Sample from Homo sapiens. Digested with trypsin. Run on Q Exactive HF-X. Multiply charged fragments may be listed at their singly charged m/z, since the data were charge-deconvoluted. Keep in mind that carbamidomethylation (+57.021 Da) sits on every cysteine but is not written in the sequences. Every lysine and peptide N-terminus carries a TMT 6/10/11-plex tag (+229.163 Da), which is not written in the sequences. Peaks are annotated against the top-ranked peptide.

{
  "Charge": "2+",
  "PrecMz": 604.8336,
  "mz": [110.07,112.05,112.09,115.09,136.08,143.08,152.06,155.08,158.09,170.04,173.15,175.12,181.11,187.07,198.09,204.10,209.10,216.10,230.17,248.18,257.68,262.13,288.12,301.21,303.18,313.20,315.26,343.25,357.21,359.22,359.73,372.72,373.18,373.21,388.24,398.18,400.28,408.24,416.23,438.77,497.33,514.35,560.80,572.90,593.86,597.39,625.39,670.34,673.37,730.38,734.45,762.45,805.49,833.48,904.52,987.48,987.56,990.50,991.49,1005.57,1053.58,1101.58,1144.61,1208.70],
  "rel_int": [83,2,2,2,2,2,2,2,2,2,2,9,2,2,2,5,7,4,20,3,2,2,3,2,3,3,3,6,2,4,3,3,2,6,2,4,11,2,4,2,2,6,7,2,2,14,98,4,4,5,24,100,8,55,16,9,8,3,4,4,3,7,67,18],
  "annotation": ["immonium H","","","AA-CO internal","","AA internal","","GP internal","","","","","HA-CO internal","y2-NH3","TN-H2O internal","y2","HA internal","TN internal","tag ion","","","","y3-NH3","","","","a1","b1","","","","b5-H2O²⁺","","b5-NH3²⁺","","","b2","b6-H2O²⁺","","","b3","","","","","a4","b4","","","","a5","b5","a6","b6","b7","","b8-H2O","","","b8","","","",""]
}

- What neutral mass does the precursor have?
  Evaluating 2 × (m/z − 1.00728) gives 1207.653 Da.

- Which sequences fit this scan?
  IGPQHAATNA [0.99]